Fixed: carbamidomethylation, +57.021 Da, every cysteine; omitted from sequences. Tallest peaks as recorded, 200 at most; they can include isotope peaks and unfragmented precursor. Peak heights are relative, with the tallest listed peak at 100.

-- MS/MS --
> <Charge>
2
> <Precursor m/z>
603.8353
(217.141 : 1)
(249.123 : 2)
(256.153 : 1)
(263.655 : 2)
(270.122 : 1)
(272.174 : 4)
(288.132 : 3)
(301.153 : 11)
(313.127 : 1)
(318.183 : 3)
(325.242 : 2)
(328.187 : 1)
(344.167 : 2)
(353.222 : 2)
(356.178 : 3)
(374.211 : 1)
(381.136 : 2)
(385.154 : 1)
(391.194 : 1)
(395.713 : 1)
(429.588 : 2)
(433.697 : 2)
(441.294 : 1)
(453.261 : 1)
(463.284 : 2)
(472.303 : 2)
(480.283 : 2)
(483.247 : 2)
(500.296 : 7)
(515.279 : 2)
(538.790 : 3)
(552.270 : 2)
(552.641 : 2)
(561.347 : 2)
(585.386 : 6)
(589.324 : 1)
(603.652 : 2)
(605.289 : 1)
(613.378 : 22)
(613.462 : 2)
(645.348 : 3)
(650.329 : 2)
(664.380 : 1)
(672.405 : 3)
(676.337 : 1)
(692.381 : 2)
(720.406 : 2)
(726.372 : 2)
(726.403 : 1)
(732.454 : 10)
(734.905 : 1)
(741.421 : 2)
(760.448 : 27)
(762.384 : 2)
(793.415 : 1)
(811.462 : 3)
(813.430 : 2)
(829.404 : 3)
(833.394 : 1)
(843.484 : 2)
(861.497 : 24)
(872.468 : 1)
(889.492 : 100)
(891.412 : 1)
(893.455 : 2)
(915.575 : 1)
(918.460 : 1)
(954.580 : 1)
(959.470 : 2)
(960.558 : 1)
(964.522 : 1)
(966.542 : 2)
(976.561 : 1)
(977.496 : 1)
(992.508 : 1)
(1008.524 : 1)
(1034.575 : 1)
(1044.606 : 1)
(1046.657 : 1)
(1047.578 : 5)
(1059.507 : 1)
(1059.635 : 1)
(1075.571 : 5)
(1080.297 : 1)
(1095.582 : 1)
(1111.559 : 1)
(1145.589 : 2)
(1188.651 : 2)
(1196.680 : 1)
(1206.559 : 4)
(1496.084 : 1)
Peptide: RPVFIFEWL
Estimated confidence: 98%
Modified residues: none; Matched intensity: 61%; Taxon: Mus musculus
Matched peaks: 889.492 b7 | 760.448 b6 | 861.497 a7 | 613.378 b5 | 732.454 a6 | 500.296 b4 | 585.386 a5 | 1075.571 b8 | 1047.578 a8 | 318.183 y2 | 472.303 a4 | 872.468 b7-NH3

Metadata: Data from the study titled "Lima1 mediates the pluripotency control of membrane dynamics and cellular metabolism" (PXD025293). The biological source of the sample is Mus musculus. Recorded for this sample: treatment: proximity-dependent biotinylation of Lima1 interactors; extract: anti-biotin antibody enrichment of biotinylated peptides. Protease: trypsin. Acquisition instrument: timsTOF Pro. Multiply charged fragments may be listed at their singly charged m/z, since the data were charge-deconvoluted.